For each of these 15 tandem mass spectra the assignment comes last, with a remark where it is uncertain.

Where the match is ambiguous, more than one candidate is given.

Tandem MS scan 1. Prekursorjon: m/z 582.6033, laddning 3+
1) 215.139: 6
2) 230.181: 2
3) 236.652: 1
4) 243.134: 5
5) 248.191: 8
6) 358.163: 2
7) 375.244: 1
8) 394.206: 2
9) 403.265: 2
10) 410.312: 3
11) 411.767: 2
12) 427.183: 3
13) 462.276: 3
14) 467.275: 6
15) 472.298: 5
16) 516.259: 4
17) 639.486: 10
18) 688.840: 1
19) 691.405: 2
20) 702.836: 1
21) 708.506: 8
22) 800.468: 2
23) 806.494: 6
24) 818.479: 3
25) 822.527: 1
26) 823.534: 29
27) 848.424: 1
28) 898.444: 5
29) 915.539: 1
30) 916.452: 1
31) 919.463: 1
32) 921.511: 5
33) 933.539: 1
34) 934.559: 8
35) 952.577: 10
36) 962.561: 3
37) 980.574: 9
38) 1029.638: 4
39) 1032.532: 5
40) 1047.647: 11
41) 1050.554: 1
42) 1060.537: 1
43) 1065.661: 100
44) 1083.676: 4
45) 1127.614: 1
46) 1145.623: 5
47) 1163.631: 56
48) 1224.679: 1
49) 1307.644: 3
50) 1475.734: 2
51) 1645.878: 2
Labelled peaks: {"y4": 462.276, "y8": 848.424, "y9 +A": 919.463, "y13": 1307.644, "y14-H3PO4^2": 688.840, "y15-H3PO4": 1475.734}
Ranking:
#1 ATVS[+79.9663]PGPHAGEAEPPSR[+6.0201]	35%
#2 anything else	65%

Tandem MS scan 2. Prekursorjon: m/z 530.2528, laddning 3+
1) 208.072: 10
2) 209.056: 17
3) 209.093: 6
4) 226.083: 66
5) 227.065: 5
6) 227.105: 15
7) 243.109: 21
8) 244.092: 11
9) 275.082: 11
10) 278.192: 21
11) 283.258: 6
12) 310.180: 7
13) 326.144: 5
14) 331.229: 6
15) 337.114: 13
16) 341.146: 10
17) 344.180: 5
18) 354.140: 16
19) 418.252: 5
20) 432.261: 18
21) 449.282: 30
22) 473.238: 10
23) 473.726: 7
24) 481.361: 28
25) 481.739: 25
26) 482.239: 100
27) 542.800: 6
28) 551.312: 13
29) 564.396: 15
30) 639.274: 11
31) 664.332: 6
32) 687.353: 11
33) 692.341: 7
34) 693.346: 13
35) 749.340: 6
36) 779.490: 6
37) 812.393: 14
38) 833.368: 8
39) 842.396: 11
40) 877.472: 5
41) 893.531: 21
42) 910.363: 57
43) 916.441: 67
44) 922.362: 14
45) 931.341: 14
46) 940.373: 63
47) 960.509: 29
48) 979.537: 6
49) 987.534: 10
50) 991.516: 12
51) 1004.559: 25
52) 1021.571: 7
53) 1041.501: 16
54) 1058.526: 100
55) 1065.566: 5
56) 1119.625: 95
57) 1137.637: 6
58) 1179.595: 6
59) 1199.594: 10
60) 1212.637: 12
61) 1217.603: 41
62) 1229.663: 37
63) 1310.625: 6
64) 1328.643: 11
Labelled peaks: {"y2 +K[+4.0251]K[+4.0251]": 283.258, "y4 +PT": 481.361, "y7 +SQT[+79.9663]": 877.472, "y8 +N": 991.516, "y10 +PE": 1217.603, "b2 +EN": 244.092, "y5-H3PO4": 564.396, "y7-H3PO4": 779.490, "y8-H3PO4": 893.531, "y10-H3PO4": 1119.625, "y10-H2O": 1199.594, "y11-NH3": 1328.643, "y11-H2O^2": 664.332, "b2-H2O": 226.083, "b2-NH3": 227.065, "b3-H2O": 354.140, "b8-NH3": 910.363, "int(PTK[+4.0251])": 331.229, "int(PEN)": 341.146}
Ranking:
#1 ENQPENSQT[+79.9663]PTK[+4.0251]K[+4.0251]	95%
Share of listed intensity explained: 34%
Protein: Cell division cycle protein 20 homolog (CDC20, Q12834)
Protein positions: 98-110

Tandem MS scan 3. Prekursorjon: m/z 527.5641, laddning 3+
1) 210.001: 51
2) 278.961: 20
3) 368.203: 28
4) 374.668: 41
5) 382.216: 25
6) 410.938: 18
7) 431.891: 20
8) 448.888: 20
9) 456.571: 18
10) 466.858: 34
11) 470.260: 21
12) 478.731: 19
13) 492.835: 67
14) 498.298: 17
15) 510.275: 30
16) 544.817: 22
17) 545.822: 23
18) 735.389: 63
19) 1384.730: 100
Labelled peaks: {"y3 +SNR[+6.0201]": 382.216, "y4 +Q": 510.275, "y6 +PQ": 735.389, "y6^2": 368.203, "b4-H3PO4": 470.260, "b6-H3PO4^2": 374.668}
Ranking:
#1 TR[+6.0201]HS[+79.9663]PT[+79.9663]PQQSNR[+6.0201]	65%
#2 T[+79.9663]R[+6.0201]HSPT[+79.9663]PQQSNR[+6.0201]	10%
#3 anything else	25%
Positional isomers that this scan does not fully resolve.

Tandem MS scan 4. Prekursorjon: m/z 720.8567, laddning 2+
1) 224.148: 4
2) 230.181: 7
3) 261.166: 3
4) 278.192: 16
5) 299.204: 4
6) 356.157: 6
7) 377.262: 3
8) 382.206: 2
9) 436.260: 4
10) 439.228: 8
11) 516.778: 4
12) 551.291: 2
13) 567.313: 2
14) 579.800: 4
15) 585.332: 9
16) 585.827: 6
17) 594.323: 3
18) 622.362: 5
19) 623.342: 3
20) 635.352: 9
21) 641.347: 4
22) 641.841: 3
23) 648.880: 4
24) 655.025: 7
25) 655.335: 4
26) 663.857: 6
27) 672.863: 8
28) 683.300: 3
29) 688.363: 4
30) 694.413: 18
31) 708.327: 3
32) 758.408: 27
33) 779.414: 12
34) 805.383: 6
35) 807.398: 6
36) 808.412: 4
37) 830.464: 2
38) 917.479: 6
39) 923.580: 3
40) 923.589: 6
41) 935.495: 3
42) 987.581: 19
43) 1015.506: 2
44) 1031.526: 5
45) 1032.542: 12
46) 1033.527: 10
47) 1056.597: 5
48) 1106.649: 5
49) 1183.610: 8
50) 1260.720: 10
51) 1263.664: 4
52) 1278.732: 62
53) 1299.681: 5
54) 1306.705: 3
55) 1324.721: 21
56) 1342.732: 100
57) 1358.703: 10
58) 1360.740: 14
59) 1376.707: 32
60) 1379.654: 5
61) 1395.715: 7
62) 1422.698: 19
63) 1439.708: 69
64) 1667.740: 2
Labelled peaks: {"y2 +PR[+6.0201]": 278.192, "y3 +V": 377.262, "y6 +PHM[+15.9949]": 758.408, "y8 +PK[+4.0251]": 987.581, "y2-NH3": 261.166, "y6-CH4SO": 694.413, "y8-CH4SO": 923.580, "y9-H3PO4": 1056.597, "y10-H3PO4^2": 585.827, "b4-H3PO4": 356.157, "b6-H3PO4": 585.332}
Ranking:
#1 ATNS[+79.9663]PK[+4.0251]PHM[+15.9949]VPR[+6.0201]	80%
#2 anything else	20%

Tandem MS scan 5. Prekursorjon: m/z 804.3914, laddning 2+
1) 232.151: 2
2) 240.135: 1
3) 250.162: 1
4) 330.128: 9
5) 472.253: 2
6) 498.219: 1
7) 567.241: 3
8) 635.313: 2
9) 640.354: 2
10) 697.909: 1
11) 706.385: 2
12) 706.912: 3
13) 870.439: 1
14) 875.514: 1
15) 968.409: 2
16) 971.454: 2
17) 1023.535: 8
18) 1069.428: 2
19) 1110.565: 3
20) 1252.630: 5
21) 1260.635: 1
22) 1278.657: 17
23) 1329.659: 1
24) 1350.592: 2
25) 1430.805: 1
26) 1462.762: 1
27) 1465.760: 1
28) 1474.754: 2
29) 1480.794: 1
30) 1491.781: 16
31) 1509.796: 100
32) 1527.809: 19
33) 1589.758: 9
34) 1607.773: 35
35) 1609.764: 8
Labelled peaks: {"y5": 640.354, "y9": 1023.535, "y10 +S": 1110.565, "y12 +PA": 1278.657, "b2 +R[+6.0201]S[+79.9663]": 330.128, "b4 +PA": 498.219, "b2-H3PO4": 232.151, "b5-H2O": 567.241, "b13-H3PO4": 1329.659, "prec": 1607.773}
Ranking:
#1 R[+6.0201]S[+79.9663]PASPSQAPYAQR[+6.0201]	90%
Share of listed intensity explained: 30%
Protein: Cytoplasmic polyadenylation element-binding protein 3 (CPEB3, Q8NE35)
Protein positions: 191-204

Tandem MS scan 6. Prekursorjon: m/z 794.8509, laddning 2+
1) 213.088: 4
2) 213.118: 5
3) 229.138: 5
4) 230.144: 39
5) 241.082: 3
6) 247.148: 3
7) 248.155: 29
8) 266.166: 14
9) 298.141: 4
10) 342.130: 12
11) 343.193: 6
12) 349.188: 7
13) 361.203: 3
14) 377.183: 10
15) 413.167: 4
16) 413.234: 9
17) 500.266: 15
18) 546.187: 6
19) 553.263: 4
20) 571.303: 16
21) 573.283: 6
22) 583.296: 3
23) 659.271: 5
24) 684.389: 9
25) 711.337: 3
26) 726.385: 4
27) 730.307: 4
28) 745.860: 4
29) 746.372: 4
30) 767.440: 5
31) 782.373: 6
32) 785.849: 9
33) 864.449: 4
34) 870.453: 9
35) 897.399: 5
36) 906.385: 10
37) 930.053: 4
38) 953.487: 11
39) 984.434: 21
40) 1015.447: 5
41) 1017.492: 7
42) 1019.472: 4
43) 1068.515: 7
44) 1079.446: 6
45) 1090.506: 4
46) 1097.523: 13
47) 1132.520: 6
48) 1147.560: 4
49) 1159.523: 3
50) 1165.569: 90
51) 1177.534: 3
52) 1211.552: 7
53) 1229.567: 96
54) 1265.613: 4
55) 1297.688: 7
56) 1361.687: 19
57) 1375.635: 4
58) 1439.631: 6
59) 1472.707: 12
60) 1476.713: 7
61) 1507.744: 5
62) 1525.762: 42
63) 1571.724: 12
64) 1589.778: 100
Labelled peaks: {"y5": 553.263, "y7 +SA": 711.337, "y8 +A": 782.373, "y9 +D": 897.399, "y10 +S": 984.434, "y11 +I": 1097.523, "y13-H3PO4": 1265.613, "prec-H3PO4^2": 745.860, "prec-H2O^2": 785.849}
Ranking:
#1 QPS[+79.9663]VISDASAAEGDR[+6.0201]	80%
#2 anything else	20%

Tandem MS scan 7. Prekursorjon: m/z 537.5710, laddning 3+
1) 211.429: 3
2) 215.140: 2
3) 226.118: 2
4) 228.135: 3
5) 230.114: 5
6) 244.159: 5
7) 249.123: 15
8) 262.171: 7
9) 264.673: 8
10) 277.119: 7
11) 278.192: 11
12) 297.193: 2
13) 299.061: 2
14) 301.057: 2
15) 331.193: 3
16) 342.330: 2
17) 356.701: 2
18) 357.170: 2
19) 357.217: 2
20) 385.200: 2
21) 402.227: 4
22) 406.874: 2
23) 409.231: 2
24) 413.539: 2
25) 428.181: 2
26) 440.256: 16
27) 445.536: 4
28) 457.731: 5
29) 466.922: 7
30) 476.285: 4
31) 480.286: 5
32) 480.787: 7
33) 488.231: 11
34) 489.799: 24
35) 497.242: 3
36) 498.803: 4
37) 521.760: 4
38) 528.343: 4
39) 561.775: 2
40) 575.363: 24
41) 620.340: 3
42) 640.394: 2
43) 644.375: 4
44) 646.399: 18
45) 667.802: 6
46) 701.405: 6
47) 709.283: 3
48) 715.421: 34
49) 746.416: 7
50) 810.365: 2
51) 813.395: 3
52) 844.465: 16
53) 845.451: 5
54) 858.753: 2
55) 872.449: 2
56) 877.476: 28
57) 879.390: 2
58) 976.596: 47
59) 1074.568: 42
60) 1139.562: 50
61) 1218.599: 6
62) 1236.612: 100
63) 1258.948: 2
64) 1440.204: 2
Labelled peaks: {"y4": 528.343, "y4^2": 264.673, "y6 +S[+79.9663]D": 810.365, "y11^2": 667.802, "y11^3": 445.536, "b2 +FE": 277.119, "y6-H3PO4^2": 356.701, "y8-H3PO4^2": 457.731, "y9-H3PO4^2": 521.760, "y10-H3PO4": 1139.562, "y11-H3PO4": 1236.612, "a2": 249.123, "int(PQSD)": 428.181}
Ranking:
#1 FEPPQSDS[+79.9663]DGQR[+6.0201]R[+6.0201]	95%
Share of listed intensity explained: 34%
Protein: U2 snRNP-associated SURP motif-containing protein (U2SURP, O15042)
Protein positions: 231-243

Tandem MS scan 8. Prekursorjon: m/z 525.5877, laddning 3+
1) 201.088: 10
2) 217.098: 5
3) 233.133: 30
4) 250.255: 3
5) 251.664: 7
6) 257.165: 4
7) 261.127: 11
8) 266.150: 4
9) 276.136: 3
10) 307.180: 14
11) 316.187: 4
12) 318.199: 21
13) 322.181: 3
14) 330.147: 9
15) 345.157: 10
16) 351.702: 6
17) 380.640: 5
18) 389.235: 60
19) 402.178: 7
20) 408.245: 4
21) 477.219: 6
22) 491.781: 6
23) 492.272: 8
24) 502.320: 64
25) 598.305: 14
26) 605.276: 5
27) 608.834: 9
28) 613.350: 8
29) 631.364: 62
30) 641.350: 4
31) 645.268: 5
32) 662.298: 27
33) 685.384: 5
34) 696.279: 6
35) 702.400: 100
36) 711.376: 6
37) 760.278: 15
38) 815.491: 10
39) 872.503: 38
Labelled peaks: {"y2 +HR[+6.0201]": 318.199, "y3 +A": 389.235, "y4 +L": 502.320, "y4^2": 251.664, "y5 +E": 631.364, "y5^2": 316.187, "y6 +A": 702.400, "y6^2": 351.702, "y7 +L": 815.491, "y7^2": 408.245, "y8 +G": 872.503, "b2 +M[+15.9949]L": 261.127, "b6": 760.278, "y5-H2O": 613.350, "y5-H2O^2": 307.180, "y9-H2O^2": 491.781, "y9-NH3^2": 492.272, "y11-H3PO4^2": 608.834, "b3-H3PO4": 330.147, "b4-H3PO4": 477.219, "b5-H3PO4": 605.276, "b6-H3PO4": 662.298, "b6-CH4SO": 696.279, "a2": 233.133, "int(AE)": 201.088, "int(FQ)": 276.136}
Ranking:
#1 M[+15.9949]LS[+79.9663]FQGLAELAHR[+6.0201]	99%
Share of listed intensity explained: 88%
Protein: UDP-N-acetylglucosamine--peptide N-acetylglucosaminyltransferase 110 kDa subunit (OGT, O15294)
Protein positions: 18-30

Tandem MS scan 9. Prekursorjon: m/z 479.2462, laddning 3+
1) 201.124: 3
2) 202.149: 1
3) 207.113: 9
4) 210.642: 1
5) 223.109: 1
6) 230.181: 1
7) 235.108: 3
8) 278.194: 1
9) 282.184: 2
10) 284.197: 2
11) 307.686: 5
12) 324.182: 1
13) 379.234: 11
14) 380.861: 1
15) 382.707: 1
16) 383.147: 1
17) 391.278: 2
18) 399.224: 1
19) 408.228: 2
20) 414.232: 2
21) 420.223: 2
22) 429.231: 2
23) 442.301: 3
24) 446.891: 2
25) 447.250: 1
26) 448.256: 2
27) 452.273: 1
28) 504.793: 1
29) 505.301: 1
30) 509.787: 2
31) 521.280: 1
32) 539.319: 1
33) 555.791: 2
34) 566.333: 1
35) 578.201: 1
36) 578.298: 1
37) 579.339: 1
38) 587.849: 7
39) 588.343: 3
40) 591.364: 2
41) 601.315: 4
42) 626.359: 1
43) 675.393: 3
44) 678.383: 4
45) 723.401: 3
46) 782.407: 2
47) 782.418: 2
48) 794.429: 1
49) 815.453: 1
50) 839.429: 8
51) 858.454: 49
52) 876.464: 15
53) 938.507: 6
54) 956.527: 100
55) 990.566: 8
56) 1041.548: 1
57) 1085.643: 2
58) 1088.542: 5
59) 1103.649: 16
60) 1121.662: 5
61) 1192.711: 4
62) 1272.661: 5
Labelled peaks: {"y2 +TR[+6.0201]": 282.184, "y9": 1088.542, "y10^2 +L": 601.315, "y11 +A": 1272.661, "b2 +YA": 235.108, "y8-H3PO4^2": 452.273, "y9-H3PO4": 990.566, "y10-H3PO4": 1103.649, "y11-H3PO4^2": 587.849, "a2": 207.113}
Ranking:
#1 YALSGHR[+6.0201]S[+79.9663]PVTR[+6.0201]	45%
#2 anything else	55%

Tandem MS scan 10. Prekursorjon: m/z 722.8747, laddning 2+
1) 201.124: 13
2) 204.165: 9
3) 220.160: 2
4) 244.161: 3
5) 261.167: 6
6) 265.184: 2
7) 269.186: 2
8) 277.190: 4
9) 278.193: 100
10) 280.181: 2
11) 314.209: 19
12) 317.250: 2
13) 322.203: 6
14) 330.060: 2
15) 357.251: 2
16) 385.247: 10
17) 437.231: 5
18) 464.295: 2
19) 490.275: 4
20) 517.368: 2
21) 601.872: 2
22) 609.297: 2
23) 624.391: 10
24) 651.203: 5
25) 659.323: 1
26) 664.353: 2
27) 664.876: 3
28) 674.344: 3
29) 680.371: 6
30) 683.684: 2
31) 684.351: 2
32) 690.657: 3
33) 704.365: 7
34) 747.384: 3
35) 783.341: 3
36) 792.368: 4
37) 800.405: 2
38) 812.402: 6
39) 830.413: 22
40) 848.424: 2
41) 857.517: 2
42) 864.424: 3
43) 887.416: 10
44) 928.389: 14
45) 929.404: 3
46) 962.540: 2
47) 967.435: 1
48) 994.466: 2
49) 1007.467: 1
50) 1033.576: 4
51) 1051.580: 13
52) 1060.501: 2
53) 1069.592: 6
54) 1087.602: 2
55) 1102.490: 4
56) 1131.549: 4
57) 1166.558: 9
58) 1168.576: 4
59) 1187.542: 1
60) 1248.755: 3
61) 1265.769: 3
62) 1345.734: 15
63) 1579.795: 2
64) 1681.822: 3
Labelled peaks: {"y2 +PR[+6.0201]": 278.193, "y4 +PD": 490.275, "y8": 928.389, "y10 +AK[+4.0251]": 1131.549, "b2 +SI": 201.124, "b3 +L": 314.209, "b4 +A": 385.247, "b5 +K[+4.0251]": 517.368, "y2-NH3": 261.167, "y8-H3PO4": 830.413, "y9-H3PO4": 962.540, "y10-H3PO4": 1033.576, "b11-H3PO4": 1069.592, "a4": 357.251, "int(AK[+4.0251])": 204.165, "int(LAK[+4.0251])": 317.250, "int(PSSS[+79.9663]PD)": 651.203}
Ranking:
#1 SILAK[+4.0251]PSSS[+79.9663]PDPR[+6.0201]	65%
#2 SILAK[+4.0251]PSS[+79.9663]SPDPR[+6.0201]	15%
#3 SILAK[+4.0251]PS[+79.9663]SSPDPR[+6.0201]	15%
Positional isomers that this scan does not fully resolve.
Protein: Death-inducer obliterator 1 (DIDO1, Q9BTC0)
Protein positions: 1011-1023

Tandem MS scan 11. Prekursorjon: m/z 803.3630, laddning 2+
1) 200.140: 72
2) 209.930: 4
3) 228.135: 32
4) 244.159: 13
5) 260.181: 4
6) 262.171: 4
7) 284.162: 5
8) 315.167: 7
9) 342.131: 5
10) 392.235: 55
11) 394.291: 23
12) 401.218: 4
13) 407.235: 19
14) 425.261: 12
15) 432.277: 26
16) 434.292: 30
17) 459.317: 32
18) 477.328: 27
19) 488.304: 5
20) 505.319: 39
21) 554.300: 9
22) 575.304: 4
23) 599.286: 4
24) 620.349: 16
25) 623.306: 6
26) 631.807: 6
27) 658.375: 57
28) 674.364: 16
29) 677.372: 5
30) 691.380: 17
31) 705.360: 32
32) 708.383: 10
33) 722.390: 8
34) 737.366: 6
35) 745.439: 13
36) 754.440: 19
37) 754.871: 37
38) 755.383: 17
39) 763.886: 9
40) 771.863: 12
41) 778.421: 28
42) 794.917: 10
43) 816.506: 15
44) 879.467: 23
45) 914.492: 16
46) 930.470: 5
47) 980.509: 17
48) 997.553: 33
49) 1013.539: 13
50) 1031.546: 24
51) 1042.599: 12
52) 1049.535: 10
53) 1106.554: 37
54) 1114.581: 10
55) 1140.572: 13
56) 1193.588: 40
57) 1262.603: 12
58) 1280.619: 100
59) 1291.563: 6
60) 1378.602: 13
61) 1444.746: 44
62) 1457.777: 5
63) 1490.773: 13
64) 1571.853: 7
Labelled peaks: {"y3 +PNR[+6.0201]": 392.235, "y4 +L": 505.319, "y5 +D": 620.349, "y6 +A": 691.380, "y7 +S": 778.421, "y8 +T": 879.467, "y9 +T": 980.509, "y12 +SGS[+79.9663]": 1291.563, "y13 +S": 1378.602, "b2 +NI": 228.135, "b3 +S": 315.167, "y6-NH3": 674.364, "y10-H3PO4": 1049.535, "y11-H3PO4": 1106.554, "y12-H3PO4": 1193.588, "y13-H3PO4": 1280.619, "a2": 200.140}
Ranking:
#1 NISSGS[+79.9663]TTSADLPNR[+6.0201]	98%
Share of listed intensity explained: 43%
Protein: Spindle and centriole-associated protein 1 (SPICE1, Q8N0Z3)
Protein positions: 312-326

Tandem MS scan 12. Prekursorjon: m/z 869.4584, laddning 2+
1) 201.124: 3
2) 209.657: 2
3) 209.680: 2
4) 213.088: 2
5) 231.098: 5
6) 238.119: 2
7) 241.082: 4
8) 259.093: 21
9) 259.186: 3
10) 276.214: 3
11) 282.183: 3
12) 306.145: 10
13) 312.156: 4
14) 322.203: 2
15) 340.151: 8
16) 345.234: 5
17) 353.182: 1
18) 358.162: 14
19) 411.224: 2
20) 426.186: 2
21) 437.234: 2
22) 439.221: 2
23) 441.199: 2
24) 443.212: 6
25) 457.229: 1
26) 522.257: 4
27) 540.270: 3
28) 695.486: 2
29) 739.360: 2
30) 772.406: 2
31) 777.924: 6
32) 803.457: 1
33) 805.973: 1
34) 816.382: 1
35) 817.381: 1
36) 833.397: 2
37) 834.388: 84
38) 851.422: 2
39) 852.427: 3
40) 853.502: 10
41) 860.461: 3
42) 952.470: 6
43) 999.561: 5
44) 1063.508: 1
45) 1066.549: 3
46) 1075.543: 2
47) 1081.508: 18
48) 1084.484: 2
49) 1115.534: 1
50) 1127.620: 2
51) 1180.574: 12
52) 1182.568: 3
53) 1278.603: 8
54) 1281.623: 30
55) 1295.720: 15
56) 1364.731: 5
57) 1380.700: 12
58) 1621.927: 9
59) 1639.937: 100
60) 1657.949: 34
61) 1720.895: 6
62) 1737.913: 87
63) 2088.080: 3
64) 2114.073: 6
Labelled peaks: {"y8": 999.561, "y9 +Q": 1127.620, "y11 +PA": 1295.720, "b2 +LR[+6.0201]": 276.214, "b3 +S[+79.9663]": 443.212, "b4 +P": 540.270, "b6 +AQ": 739.360, "y12-H3PO4": 1364.731, "b2-NH3": 259.186, "b3-H3PO4": 345.234, "b3-NH3": 426.186, "b4-H2O": 522.257, "prec-H2O^2": 860.461, "prec": 1737.913}
Ranking:
#1 LR[+6.0201]S[+79.9663]PAQYQVVLSER[+6.0201]	75%
#2 anything else	25%

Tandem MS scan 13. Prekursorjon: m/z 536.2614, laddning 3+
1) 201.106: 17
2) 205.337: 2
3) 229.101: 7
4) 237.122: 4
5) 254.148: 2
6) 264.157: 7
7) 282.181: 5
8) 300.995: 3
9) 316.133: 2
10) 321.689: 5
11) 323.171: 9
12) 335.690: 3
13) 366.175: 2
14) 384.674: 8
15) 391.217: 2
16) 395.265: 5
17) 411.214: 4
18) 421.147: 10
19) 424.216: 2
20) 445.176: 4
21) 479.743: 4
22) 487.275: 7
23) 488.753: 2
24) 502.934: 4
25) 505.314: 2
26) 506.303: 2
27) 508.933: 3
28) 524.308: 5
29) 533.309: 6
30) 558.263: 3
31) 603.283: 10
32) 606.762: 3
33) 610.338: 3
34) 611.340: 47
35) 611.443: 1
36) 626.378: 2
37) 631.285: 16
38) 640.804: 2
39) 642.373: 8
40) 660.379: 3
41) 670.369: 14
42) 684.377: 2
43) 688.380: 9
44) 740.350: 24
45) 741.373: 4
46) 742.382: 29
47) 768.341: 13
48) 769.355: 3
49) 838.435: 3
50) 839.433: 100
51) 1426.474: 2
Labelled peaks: nothing assigned
Ranking: no peptide assigned

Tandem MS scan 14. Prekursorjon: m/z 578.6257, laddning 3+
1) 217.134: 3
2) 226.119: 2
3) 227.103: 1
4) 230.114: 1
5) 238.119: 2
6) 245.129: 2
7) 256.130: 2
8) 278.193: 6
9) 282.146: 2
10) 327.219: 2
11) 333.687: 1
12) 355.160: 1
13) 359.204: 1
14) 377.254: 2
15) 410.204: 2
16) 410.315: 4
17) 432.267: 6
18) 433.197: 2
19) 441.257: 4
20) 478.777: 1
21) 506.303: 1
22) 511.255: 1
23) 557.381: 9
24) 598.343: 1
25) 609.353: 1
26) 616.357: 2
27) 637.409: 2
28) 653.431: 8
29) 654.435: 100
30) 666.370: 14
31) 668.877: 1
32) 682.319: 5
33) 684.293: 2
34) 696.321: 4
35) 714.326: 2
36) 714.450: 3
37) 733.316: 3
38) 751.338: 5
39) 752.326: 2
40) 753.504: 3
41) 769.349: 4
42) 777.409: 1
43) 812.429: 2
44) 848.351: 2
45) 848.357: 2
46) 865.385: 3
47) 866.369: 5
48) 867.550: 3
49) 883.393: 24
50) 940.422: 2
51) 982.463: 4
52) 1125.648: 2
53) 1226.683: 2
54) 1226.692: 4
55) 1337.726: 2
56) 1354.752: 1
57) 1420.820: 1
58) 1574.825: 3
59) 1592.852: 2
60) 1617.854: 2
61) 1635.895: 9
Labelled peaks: {"y2 +PR[+6.0201]": 278.193, "y3 +K[+4.0251]": 410.315, "y4 +F": 557.381, "y5 +P": 654.435, "y6 +V": 753.504, "y6^2": 377.254, "y7 +N": 867.550, "y9^2 +GS": 506.303, "y10 +N": 1125.648, "y11 +T": 1226.692, "y12 +Q": 1354.752, "y5-NH3": 637.409, "y12-NH3": 1337.726, "y12-H2O^2": 668.877, "b3-H3PO4": 282.146, "b4-H3PO4": 410.204, "b5-H3PO4": 511.255, "b7-H3PO4": 682.319, "b8-H3PO4": 769.349, "b9-H3PO4": 883.393, "b10-H3PO4": 982.463, "int(PF-CO)": 217.134, "int(TQ)": 230.114, "int(PF)": 245.129}
Ranking:
#1 T[+79.9663]PTQTNGSNVPFK[+4.0251]PR[+6.0201]	95%
Share of listed intensity explained: 63%
Protein: General transcription factor II-I (GTF2I, P78347)
Protein positions: 703-717

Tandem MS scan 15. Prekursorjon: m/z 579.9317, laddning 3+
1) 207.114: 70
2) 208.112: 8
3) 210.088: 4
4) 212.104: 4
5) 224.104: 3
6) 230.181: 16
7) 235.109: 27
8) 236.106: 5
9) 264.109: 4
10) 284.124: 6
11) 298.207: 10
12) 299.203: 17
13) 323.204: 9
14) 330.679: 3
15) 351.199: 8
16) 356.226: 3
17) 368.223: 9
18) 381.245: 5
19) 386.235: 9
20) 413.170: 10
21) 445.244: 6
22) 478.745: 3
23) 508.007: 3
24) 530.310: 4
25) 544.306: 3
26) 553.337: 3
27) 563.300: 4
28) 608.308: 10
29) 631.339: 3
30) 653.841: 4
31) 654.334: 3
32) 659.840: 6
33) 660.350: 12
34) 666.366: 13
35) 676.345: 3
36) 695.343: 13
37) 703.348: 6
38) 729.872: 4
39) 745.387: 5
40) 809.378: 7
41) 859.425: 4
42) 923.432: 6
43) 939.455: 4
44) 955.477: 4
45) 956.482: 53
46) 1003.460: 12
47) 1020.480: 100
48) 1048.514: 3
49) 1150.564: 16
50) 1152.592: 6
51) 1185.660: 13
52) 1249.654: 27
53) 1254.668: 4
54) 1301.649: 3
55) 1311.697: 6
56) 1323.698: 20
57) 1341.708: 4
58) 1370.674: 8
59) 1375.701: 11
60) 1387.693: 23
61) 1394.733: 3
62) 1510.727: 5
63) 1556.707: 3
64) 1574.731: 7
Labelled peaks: {"y2 +FK[+4.0251]": 298.207, "y3 +M[+15.9949]": 445.244, "y4 +Y": 608.308, "y5 +S": 695.343, "y6 +N": 809.378, "y7 +N": 923.432, "y8 +P": 1020.480, "y9 +K[+4.0251]": 1152.592, "y10 +P": 1249.654, "y13 +ASS[+79.9663]": 1574.731, "b2 +YA": 235.109, "y3-CH4SO": 381.245, "y4-CH4SO": 544.306, "y5-CH4SO": 631.339, "y6-CH4SO": 745.387, "y7-CH4SO": 859.425, "y8-CH4SO": 956.482, "y8-NH3": 1003.460, "y10-CH4SO": 1185.660, "y11-H3PO4^2": 659.840, "y13-CH4SO": 1510.727, "y13-H2O": 1556.707, "a2": 207.114, "int(PN)": 212.104, "int(PK[+4.0251])": 230.181}
Ranking:
#1 YASS[+79.9663]PK[+4.0251]PNNSYM[+15.9949]FK[+4.0251]	95%
Share of listed intensity explained: 61%
Protein: Glucocorticoid-induced transcript 1 protein (GLCCI1, Q86VQ1)
Protein positions: 403-416

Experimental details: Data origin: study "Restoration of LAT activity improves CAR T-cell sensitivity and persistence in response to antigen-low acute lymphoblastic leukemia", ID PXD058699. Organism(s): Homo sapiens. The digest was prepared with trypsin. Spectra from Q Exactive HF-X. Charge deconvolution was applied to those fragments whose charge was readable.